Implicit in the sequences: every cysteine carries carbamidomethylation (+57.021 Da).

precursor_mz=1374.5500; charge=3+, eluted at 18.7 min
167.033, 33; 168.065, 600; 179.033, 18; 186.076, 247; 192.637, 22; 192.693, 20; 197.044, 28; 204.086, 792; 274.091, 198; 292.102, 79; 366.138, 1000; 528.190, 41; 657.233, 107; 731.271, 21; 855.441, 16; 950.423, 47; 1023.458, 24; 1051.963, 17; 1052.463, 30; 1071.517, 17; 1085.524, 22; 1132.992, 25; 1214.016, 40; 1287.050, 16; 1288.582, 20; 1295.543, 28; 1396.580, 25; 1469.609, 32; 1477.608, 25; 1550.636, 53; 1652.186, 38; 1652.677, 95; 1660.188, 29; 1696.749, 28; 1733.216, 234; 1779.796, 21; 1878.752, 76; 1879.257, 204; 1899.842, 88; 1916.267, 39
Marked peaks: -
Interpretation: none found

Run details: Peptides were produced with trypsin as the protease. MS/MS fragmentation: HCD.